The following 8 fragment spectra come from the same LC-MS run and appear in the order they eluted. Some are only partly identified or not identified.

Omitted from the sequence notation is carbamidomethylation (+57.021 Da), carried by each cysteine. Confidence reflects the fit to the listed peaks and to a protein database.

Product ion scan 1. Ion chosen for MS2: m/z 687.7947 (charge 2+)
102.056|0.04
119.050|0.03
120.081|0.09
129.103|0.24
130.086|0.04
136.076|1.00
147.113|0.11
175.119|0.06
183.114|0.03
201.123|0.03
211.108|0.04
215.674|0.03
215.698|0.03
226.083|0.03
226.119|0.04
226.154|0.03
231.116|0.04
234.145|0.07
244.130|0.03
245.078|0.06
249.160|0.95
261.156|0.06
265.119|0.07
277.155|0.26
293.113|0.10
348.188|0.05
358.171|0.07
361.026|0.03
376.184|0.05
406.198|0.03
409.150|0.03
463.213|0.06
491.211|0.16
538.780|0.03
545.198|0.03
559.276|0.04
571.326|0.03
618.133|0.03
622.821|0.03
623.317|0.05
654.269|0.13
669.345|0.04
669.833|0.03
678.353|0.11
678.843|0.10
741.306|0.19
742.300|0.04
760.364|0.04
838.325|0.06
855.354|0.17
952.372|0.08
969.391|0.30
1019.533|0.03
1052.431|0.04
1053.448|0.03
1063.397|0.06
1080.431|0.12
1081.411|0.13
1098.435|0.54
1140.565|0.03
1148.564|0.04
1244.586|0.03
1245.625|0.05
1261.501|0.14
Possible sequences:
1. LYENNSYDS(fo)NK: 0.90
Molecular formula: C58H83N15O24; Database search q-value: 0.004
Annotation:
102.056|0.04 (E immonium)
119.050|0.03 (?)
120.081|0.09 (?)
129.103|0.24 (y1-H2O)
130.086|0.04 (y1-NH3)
136.076|1.00 (Y immonium)
147.113|0.11 (y1)
175.119|0.06 (?)
183.114|0.03 (?)
201.123|0.03 (?)
211.108|0.04 (?)
215.674|0.03 (?)
215.698|0.03 (?)
226.083|0.03 (?)
226.119|0.04 (?)
226.154|0.03 (?)
231.116|0.04 (?)
234.145|0.07 (?)
244.130|0.03 (y2-NH3)
245.078|0.06 (?)
249.160|0.95 (a2)
261.156|0.06 (y2)
265.119|0.07 (int YE-CO)
277.155|0.26 (b2)
293.113|0.10 (int YE)
348.188|0.05 (?)
358.171|0.07 (y3-H2O)
361.026|0.03 (?)
376.184|0.05 (y3)
406.198|0.03 (b3)
409.150|0.03 (?)
463.213|0.06 (?)
491.211|0.16 (y4)
538.780|0.03 (?)
545.198|0.03 (?)
559.276|0.04 (?)
571.326|0.03 (?)
618.133|0.03 (?)
622.821|0.03 (?)
623.317|0.05 (?)
654.269|0.13 (y5)
669.345|0.04 (?)
669.833|0.03 (?)
678.353|0.11 (?)
678.843|0.10 (?)
741.306|0.19 (y6)
742.300|0.04 (?)
760.364|0.04 (?)
838.325|0.06 (y7-NH3)
855.354|0.17 (y7)
952.372|0.08 (y8-NH3)
969.391|0.30 (y8)
1019.533|0.03 (?)
1052.431|0.04 (?)
1053.448|0.03 (?)
1063.397|0.06 (?)
1080.431|0.12 (y9-H2O)
1081.411|0.13 (y9-NH3)
1098.435|0.54 (y9)
1140.565|0.03 (?)
1148.564|0.04 (?)
1244.586|0.03 (?)
1245.625|0.05 (?)
1261.501|0.14 (y10)

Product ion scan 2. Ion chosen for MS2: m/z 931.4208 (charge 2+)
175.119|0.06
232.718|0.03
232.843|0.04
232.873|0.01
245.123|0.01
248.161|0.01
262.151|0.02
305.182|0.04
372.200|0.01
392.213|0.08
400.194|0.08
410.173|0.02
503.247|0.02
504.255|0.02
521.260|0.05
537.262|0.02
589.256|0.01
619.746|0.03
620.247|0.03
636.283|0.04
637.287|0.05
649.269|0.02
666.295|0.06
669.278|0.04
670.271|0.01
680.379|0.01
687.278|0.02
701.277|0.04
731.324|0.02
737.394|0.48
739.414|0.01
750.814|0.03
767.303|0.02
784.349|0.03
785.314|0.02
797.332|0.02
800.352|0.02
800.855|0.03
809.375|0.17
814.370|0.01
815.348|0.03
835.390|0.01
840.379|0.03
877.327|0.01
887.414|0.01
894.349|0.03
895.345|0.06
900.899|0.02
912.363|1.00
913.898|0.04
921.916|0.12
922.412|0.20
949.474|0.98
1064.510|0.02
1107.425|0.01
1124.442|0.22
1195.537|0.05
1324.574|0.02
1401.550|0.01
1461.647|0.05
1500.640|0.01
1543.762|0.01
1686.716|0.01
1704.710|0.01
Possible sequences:
1. GADRHEMDPDGGYVVSR with an M+1 precursor: 0.99
Molecular formula: C76H117N25O28S; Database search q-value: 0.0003
Annotation:
175.119|0.06 (y1)
232.718|0.03 (?)
232.843|0.04 (?)
232.873|0.01 (?)
245.123|0.01 (y2-NH3)
248.161|0.01 (?)
262.151|0.02 (y2)
305.182|0.04 (?)
372.200|0.01 (a4)
392.213|0.08 (?)
400.194|0.08 (b4)
410.173|0.02 (?)
503.247|0.02 (?)
504.255|0.02 (?)
521.260|0.05 (?)
537.262|0.02 (?)
589.256|0.01 (?)
619.746|0.03 (b12^2)
620.247|0.03 (b12^2 13C)
636.283|0.04 (?)
637.287|0.05 (?)
649.269|0.02 (b6-NH3)
666.295|0.06 (b6)
669.278|0.04 (?)
670.271|0.01 (?)
680.379|0.01 (y6)
687.278|0.02 (?)
701.277|0.04 (b13^2)
731.324|0.02 (y13^2)
737.394|0.48 (y7)
739.414|0.01 (?)
750.814|0.03 (b14^2)
767.303|0.02 (?)
784.349|0.03 (?)
785.314|0.02 (?)
797.332|0.02 (b7)
800.352|0.02 (b15^2)
800.855|0.03 (y14-NH3^2)
809.375|0.17 (y14^2)
814.370|0.01 (?)
815.348|0.03 (?)
835.390|0.01 (y8-NH3)
840.379|0.03 (?)
877.327|0.01 (?)
887.414|0.01 (?)
894.349|0.03 (b8-H2O)
895.345|0.06 (b8-H2O 13C)
900.899|0.02 (?)
912.363|1.00 (b8)
913.898|0.04 (?)
921.916|0.12 (parent-H2O^2)
922.412|0.20 (parent-NH3^2)
949.474|0.98 (y9)
1064.510|0.02 (y10)
1107.425|0.01 (b10-NH3)
1124.442|0.22 (b10)
1195.537|0.05 (y11)
1324.574|0.02 (y12)
1401.550|0.01 (b13)
1461.647|0.05 (y13)
1500.640|0.01 (?)
1543.762|0.01 (?)
1686.716|0.01 (b16)
1704.710|0.01 (?)

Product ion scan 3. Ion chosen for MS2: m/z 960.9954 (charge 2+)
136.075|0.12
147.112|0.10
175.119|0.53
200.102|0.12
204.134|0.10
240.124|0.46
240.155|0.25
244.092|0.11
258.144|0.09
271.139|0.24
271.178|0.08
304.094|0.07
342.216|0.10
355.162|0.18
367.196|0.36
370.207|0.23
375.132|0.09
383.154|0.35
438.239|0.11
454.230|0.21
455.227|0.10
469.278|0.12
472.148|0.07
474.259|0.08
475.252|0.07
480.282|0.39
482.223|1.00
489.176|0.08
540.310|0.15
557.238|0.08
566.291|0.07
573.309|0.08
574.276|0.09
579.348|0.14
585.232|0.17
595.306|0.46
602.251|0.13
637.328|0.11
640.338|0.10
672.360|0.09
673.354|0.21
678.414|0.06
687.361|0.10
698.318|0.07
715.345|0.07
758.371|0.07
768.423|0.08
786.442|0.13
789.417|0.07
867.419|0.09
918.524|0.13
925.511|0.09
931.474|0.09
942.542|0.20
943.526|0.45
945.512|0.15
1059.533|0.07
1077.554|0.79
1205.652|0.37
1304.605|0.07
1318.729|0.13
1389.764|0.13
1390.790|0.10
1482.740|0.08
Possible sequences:
1. LNDGMAIKPITEAQYQK with an M+1 precursor: 0.99
Molecular formula: C84H138N22O27S; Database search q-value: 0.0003
Annotation:
136.075|0.12 (Y immonium)
147.112|0.10 (y1)
175.119|0.53 (?)
200.102|0.12 (?)
204.134|0.10 (?)
240.124|0.46 (?)
240.155|0.25 (?)
244.092|0.11 (?)
258.144|0.09 (y2-NH3)
271.139|0.24 (?)
271.178|0.08 (?)
304.094|0.07 (int DGM)
342.216|0.10 (?)
355.162|0.18 (?)
367.196|0.36 (?)
370.207|0.23 (?)
375.132|0.09 (int DGMA)
383.154|0.35 (b4-NH3)
438.239|0.11 (y3)
454.230|0.21 (?)
455.227|0.10 (?)
469.278|0.12 (?)
472.148|0.07 (?)
474.259|0.08 (?)
475.252|0.07 (?)
480.282|0.39 (?)
482.223|1.00 (?)
489.176|0.08 (?)
540.310|0.15 (?)
557.238|0.08 (?)
566.291|0.07 (y4)
573.309|0.08 (?)
574.276|0.09 (?)
579.348|0.14 (?)
585.232|0.17 (b6-NH3)
595.306|0.46 (?)
602.251|0.13 (b6)
637.328|0.11 (y5)
640.338|0.10 (?)
672.360|0.09 (?)
673.354|0.21 (?)
678.414|0.06 (?)
687.361|0.10 (?)
698.318|0.07 (b7-NH3)
715.345|0.07 (b7)
758.371|0.07 (?)
768.423|0.08 (?)
786.442|0.13 (?)
789.417|0.07 (y14^2)
867.419|0.09 (y7)
918.524|0.13 (?)
925.511|0.09 (?)
931.474|0.09 (?)
942.542|0.20 (?)
943.526|0.45 (?)
945.512|0.15 (?)
1059.533|0.07 (y9-H2O)
1077.554|0.79 (y9)
1205.652|0.37 (y10)
1304.605|0.07 (?)
1318.729|0.13 (y11)
1389.764|0.13 (y12)
1390.790|0.10 (?)
1482.740|0.08 (b14)

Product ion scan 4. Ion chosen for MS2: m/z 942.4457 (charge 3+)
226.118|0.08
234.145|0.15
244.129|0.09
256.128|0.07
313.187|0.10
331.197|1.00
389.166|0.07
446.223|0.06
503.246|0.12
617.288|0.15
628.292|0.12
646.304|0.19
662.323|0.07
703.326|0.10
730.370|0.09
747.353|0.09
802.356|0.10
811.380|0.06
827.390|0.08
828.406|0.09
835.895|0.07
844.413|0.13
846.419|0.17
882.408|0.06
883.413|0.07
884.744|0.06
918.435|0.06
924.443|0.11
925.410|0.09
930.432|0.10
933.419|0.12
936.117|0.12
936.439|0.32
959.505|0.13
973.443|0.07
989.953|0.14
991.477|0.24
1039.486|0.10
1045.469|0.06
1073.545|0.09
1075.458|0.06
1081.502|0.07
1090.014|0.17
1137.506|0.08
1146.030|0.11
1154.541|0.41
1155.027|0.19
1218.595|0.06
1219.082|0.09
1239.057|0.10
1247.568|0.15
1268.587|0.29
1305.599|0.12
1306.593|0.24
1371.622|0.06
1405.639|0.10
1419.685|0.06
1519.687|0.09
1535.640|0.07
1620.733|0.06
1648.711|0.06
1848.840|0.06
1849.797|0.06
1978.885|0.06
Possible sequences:
1. ATTDKETVINMTNHNYFNLNGDPSK with an M+1 precursor: 0.99
Molecular formula: C120H186N34O43S; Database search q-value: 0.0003
Annotation:
226.118|0.08 (?)
234.145|0.15 (y2)
244.129|0.09 (int DK)
256.128|0.07 (b3-H2O)
313.187|0.10 (y3-H2O)
331.197|1.00 (y3)
389.166|0.07 (b4)
446.223|0.06 (y4)
503.246|0.12 (y5)
617.288|0.15 (y6)
628.292|0.12 (b6-H2O)
646.304|0.19 (b6)
662.323|0.07 (?)
703.326|0.10 (y12^2)
730.370|0.09 (y7)
747.353|0.09 (b7)
802.356|0.10 (y14-NH3^2)
811.380|0.06 (?)
827.390|0.08 (y8-NH3)
828.406|0.09 (b8-H2O)
835.895|0.07 (b15^2)
844.413|0.13 (y8)
846.419|0.17 (b8)
882.408|0.06 (?)
883.413|0.07 (?)
884.744|0.06 (y23^3)
918.435|0.06 (y24^3)
924.443|0.11 (?)
925.410|0.09 (?)
930.432|0.10 (?)
933.419|0.12 (y16^2)
936.117|0.12 (parent-H2O^3)
936.439|0.32 (parent-NH3^3)
959.505|0.13 (b9)
973.443|0.07 (?)
989.953|0.14 (y17^2)
991.477|0.24 (y9)
1039.486|0.10 (y18^2)
1045.469|0.06 (?)
1073.545|0.09 (b10)
1075.458|0.06 (?)
1081.502|0.07 (y19-NH3^2)
1090.014|0.17 (y19^2)
1137.506|0.08 (y10-NH3)
1146.030|0.11 (y20-NH3^2)
1154.541|0.41 (y10)
1155.027|0.19 (?)
1218.595|0.06 (y21^2)
1219.082|0.09 (?)
1239.057|0.10 (b22-NH3^2)
1247.568|0.15 (b22^2)
1268.587|0.29 (y11)
1305.599|0.12 (?)
1306.593|0.24 (?)
1371.622|0.06 (?)
1405.639|0.10 (y12)
1419.685|0.06 (b13)
1519.687|0.09 (y13)
1535.640|0.07 (?)
1620.733|0.06 (y14)
1648.711|0.06 (?)
1848.840|0.06 (?)
1849.797|0.06 (?)
1978.885|0.06 (y17)

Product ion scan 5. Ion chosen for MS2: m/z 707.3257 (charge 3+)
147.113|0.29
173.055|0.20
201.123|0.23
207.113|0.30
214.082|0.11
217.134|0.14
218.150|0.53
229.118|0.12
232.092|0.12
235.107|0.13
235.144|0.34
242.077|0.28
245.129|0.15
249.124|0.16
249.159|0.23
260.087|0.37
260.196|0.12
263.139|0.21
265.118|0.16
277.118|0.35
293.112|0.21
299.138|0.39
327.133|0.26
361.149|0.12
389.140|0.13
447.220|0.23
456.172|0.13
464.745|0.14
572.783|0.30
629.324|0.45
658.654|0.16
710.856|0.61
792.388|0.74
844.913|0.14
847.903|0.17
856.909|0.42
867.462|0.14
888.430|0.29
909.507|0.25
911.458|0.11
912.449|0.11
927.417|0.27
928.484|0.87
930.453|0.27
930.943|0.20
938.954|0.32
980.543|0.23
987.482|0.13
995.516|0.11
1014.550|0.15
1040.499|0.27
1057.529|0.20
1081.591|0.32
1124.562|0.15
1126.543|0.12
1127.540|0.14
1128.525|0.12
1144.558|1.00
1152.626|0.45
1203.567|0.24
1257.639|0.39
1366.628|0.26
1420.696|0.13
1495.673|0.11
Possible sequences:
1. DGSFEYYISEPIRDNDAK with an M+1 precursor: 0.99
Molecular formula: C93H135N23O34; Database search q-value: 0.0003
Annotation:
147.113|0.29 (y1)
173.055|0.20 (b2)
201.123|0.23 (y2-NH3)
207.113|0.30 (int SF-CO)
214.082|0.11 (?)
217.134|0.14 (?)
218.150|0.53 (y2)
229.118|0.12 (?)
232.092|0.12 (a3)
235.107|0.13 (int SF)
235.144|0.34 (?)
242.077|0.28 (b3-H2O)
245.129|0.15 (?)
249.124|0.16 (int FE-CO)
249.159|0.23 (?)
260.087|0.37 (b3)
260.196|0.12 (?)
263.139|0.21 (?)
265.118|0.16 (int EY-CO)
277.118|0.35 (int FE)
293.112|0.21 (int EY)
299.138|0.39 (int YY-CO)
327.133|0.26 (int YY)
361.149|0.12 (?)
389.140|0.13 (?)
447.220|0.23 (y4)
456.172|0.13 (?)
464.745|0.14 (y8^2)
572.783|0.30 (y10^2)
629.324|0.45 (y11^2)
658.654|0.16 (?)
710.856|0.61 (y12^2)
792.388|0.74 (y13^2)
844.913|0.14 (?)
847.903|0.17 (y14-H2O^2)
856.909|0.42 (y14^2)
867.462|0.14 (?)
888.430|0.29 (?)
909.507|0.25 (?)
911.458|0.11 (y8-NH3)
912.449|0.11 (?)
927.417|0.27 (?)
928.484|0.87 (y8)
930.453|0.27 (?)
930.943|0.20 (?)
938.954|0.32 (?)
980.543|0.23 (?)
987.482|0.13 (?)
995.516|0.11 (?)
1014.550|0.15 (?)
1040.499|0.27 (y9-NH3)
1057.529|0.20 (y9)
1081.591|0.32 (?)
1124.562|0.15 (?)
1126.543|0.12 (y10-H2O)
1127.540|0.14 (y10-NH3)
1128.525|0.12 (?)
1144.558|1.00 (y10)
1152.626|0.45 (?)
1203.567|0.24 (?)
1257.639|0.39 (y11)
1366.628|0.26 (?)
1420.696|0.13 (y12)
1495.673|0.11 (?)

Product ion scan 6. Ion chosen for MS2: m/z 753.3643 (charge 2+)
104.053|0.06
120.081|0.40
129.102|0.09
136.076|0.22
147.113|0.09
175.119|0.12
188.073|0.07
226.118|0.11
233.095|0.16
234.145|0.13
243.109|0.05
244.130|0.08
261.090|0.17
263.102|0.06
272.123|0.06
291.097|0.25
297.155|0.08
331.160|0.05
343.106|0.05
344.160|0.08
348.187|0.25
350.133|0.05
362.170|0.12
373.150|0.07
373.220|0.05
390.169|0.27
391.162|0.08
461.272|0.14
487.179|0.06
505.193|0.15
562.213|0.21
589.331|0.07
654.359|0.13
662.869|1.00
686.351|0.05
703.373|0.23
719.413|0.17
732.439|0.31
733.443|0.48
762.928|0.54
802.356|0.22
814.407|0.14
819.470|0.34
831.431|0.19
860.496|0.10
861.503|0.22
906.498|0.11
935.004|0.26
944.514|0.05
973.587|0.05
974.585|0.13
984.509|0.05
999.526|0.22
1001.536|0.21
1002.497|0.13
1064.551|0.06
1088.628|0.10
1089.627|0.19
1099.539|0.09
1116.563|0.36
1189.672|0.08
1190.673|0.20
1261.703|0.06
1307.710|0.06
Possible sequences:
1. (fo)-DFVDGLQNQINSK: 0.90
Molecular formula: C64H100N18O24; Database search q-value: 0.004
Annotation:
104.053|0.06 (?)
120.081|0.40 (F immonium)
129.102|0.09 (y1-H2O)
136.076|0.22 (?)
147.113|0.09 (y1)
175.119|0.12 (?)
188.073|0.07 (?)
226.118|0.11 (?)
233.095|0.16 (?)
234.145|0.13 (y2)
243.109|0.05 (?)
244.130|0.08 (?)
261.090|0.17 (?)
263.102|0.06 (a2)
272.123|0.06 (int VDG)
291.097|0.25 (b2)
297.155|0.08 (?)
331.160|0.05 (y3-NH3)
343.106|0.05 (?)
344.160|0.08 (?)
348.187|0.25 (y3)
350.133|0.05 (?)
362.170|0.12 (a3)
373.150|0.07 (?)
373.220|0.05 (?)
390.169|0.27 (b3)
391.162|0.08 (?)
461.272|0.14 (y4)
487.179|0.06 (b4-H2O)
505.193|0.15 (b4)
562.213|0.21 (b5)
589.331|0.07 (y5)
654.359|0.13 (?)
662.869|1.00 (?)
686.351|0.05 (y6-NH3)
703.373|0.23 (y6)
719.413|0.17 (?)
732.439|0.31 (?)
733.443|0.48 (?)
762.928|0.54 (?)
802.356|0.22 (?)
814.407|0.14 (y7-NH3)
819.470|0.34 (?)
831.431|0.19 (y7)
860.496|0.10 (?)
861.503|0.22 (?)
906.498|0.11 (?)
935.004|0.26 (?)
944.514|0.05 (y8)
973.587|0.05 (?)
974.585|0.13 (?)
984.509|0.05 (y9-NH3)
999.526|0.22 (?)
1001.536|0.21 (y9)
1002.497|0.13 (?)
1064.551|0.06 (?)
1088.628|0.10 (?)
1089.627|0.19 (?)
1099.539|0.09 (y10-NH3)
1116.563|0.36 (y10)
1189.672|0.08 (?)
1190.673|0.20 (?)
1261.703|0.06 (?)
1307.710|0.06 (?)

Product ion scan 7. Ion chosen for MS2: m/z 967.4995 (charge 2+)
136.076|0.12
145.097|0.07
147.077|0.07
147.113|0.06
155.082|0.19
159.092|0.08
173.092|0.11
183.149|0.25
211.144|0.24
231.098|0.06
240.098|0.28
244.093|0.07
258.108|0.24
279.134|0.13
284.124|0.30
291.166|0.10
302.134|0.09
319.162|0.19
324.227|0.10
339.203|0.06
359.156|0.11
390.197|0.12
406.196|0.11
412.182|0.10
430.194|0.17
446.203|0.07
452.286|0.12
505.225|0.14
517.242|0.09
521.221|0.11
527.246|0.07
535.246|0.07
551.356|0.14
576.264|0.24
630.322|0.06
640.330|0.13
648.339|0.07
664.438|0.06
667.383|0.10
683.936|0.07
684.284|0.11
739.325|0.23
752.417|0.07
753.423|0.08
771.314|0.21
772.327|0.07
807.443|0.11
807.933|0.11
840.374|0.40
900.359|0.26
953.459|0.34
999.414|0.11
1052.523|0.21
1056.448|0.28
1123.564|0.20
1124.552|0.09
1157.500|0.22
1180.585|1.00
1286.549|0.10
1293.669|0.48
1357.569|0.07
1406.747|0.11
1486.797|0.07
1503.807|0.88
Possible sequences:
1. ATEQPIIGAVITYADNEK with an M+1 precursor: 0.99
Molecular formula: C85H137N21O30; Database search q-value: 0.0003
Annotation:
136.076|0.12 (Y immonium)
145.097|0.07 (a2)
147.077|0.07 (?)
147.113|0.06 (y1)
155.082|0.19 (b2-H2O)
159.092|0.08 (?)
173.092|0.11 (b2)
183.149|0.25 (int PI-CO)
211.144|0.24 (int PI)
231.098|0.06 (int TE)
240.098|0.28 (int EQ-H2O)
244.093|0.07 (int NE)
258.108|0.24 (int EQ)
279.134|0.13 (?)
284.124|0.30 (b3-H2O)
291.166|0.10 (?)
302.134|0.09 (b3)
319.162|0.19 (?)
324.227|0.10 (int PII)
339.203|0.06 (int QPI)
359.156|0.11 (int TEQ)
390.197|0.12 (y3)
406.196|0.11 (?)
412.182|0.10 (b4-H2O)
430.194|0.17 (b4)
446.203|0.07 (?)
452.286|0.12 (int QPII)
505.225|0.14 (y4)
517.242|0.09 (?)
521.221|0.11 (?)
527.246|0.07 (b5)
535.246|0.07 (?)
551.356|0.14 (int PIIGAV)
576.264|0.24 (y5)
630.322|0.06 (?)
640.330|0.13 (b6)
648.339|0.07 (?)
664.438|0.06 (?)
667.383|0.10 (?)
683.936|0.07 (?)
684.284|0.11 (?)
739.325|0.23 (y6)
752.417|0.07 (?)
753.423|0.08 (?)
771.314|0.21 (?)
772.327|0.07 (?)
807.443|0.11 (?)
807.933|0.11 (?)
840.374|0.40 (y7)
900.359|0.26 (?)
953.459|0.34 (y8)
999.414|0.11 (?)
1052.523|0.21 (y9)
1056.448|0.28 (?)
1123.564|0.20 (y10)
1124.552|0.09 (?)
1157.500|0.22 (?)
1180.585|1.00 (y11)
1286.549|0.10 (?)
1293.669|0.48 (y12)
1357.569|0.07 (?)
1406.747|0.11 (y13)
1486.797|0.07 (?)
1503.807|0.88 (y14)

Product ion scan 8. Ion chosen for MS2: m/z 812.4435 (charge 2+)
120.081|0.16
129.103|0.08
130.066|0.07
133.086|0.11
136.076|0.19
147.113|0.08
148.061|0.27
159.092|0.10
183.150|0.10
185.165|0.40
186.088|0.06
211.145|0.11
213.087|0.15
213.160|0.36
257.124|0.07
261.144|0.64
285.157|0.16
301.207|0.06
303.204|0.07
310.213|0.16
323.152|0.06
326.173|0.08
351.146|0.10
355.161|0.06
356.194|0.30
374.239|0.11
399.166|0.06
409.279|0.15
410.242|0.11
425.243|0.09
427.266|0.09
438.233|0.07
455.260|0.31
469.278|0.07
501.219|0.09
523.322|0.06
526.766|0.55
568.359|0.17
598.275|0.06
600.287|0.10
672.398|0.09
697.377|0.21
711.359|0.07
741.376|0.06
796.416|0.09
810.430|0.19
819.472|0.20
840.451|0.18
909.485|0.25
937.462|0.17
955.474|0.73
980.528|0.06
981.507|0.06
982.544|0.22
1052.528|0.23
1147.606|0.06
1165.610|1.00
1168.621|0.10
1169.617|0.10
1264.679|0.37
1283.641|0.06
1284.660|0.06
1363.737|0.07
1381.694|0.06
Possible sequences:
1. VGQAVLEE(me)DPLVVIE: 0.80
2. VGQAVLE(me)EDPLVVIE: 0.05
The site of the modification is ambiguous.
Annotation (top candidate):
120.081|0.16 (?)
129.103|0.08 (a2)
130.066|0.07 (?)
133.086|0.11 (?)
136.076|0.19 (?)
147.113|0.08 (?)
148.061|0.27 (y1)
159.092|0.10 (?)
183.150|0.10 (int PL-CO)
185.165|0.40 (int VL-CO)
186.088|0.06 (int GQ)
211.145|0.11 (int PL)
213.087|0.15 (int DP)
213.160|0.36 (int VL)
257.124|0.07 (int GQA)
261.144|0.64 (y2)
285.157|0.16 (b3)
301.207|0.06 (?)
303.204|0.07 (?)
310.213|0.16 (int PLV)
323.152|0.06 (?)
326.173|0.08 (int DPL)
351.146|0.10 (?)
355.161|0.06 (?)
356.194|0.30 (b4)
374.239|0.11 (?)
399.166|0.06 (?)
409.279|0.15 (int PLVV)
410.242|0.11 (?)
425.243|0.09 (?)
427.266|0.09 (a5)
438.233|0.07 (b5-NH3)
455.260|0.31 (b5)
469.278|0.07 (?)
501.219|0.09 (int LEE(me)D)
523.322|0.06 (?)
526.766|0.55 (?)
568.359|0.17 (?)
598.275|0.06 (?)
600.287|0.10 (?)
672.398|0.09 (?)
697.377|0.21 (?)
711.359|0.07 (?)
741.376|0.06 (?)
796.416|0.09 (?)
810.430|0.19 (?)
819.472|0.20 (?)
840.451|0.18 (b8)
909.485|0.25 (y8-H2O)
937.462|0.17 (b9-H2O)
955.474|0.73 (b9)
980.528|0.06 (?)
981.507|0.06 (?)
982.544|0.22 (?)
1052.528|0.23 (b10)
1147.606|0.06 (b11-H2O)
1165.610|1.00 (b11)
1168.621|0.10 (?)
1169.617|0.10 (y10)
1264.679|0.37 (b12)
1283.641|0.06 (?)
1284.660|0.06 (?)
1363.737|0.07 (b13)
1381.694|0.06 (?)

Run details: Species: Segatella baroniae B14. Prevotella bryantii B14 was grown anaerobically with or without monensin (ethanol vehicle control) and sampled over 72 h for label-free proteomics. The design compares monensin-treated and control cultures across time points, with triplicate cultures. Digestion protease: trypsin. The instrument in this experiment was Q Exactive HF; ions were fragmented by HCD.